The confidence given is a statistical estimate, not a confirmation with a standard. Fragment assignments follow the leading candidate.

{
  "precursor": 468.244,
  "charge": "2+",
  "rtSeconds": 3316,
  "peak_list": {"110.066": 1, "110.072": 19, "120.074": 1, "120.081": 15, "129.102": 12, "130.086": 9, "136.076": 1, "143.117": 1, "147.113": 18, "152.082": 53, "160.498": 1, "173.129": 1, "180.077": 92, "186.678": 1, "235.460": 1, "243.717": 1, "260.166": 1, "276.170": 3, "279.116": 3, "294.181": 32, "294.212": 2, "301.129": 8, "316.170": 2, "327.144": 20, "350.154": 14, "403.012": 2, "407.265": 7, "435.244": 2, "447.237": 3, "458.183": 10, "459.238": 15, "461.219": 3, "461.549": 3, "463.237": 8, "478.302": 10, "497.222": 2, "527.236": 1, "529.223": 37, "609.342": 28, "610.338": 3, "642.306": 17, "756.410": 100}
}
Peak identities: y1 +K at 147.113, y2 +F at 294.181, y3 +I at 407.265, y4 +A at 478.302, y5 +M at 609.342, y6 +F at 756.410, b1 +(ac)-H at 180.077, b2 +F at 327.144, b3 +M at 458.183, b4 +A at 529.223, b5 +I at 642.306, y1-H2O at 129.102, y1-NH3 at 130.086, y2-H2O at 276.170, a1 at 152.082, prec-H2O 2+ at 459.238, internal FM at 279.116, internal MAI at 316.170, internal FMA at 350.154, internal FMAI at 463.237, imm H at 110.072, imm F at 120.081
Candidate: (ac)-HFMAIFK, 99%
Mods: acetylation on the N-terminus; Monoisotopic mass: 934.4735 Da; Matched intensity: 93%; Backbone bonds with an ion: 6 of 6; Organism: Homo sapiens; Neutral mass: 934.473 Da; Order not shown by the fragments: none

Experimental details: The origin of the sample is Homo sapiens. Digest: trypsin. Ions fragmented via HCD.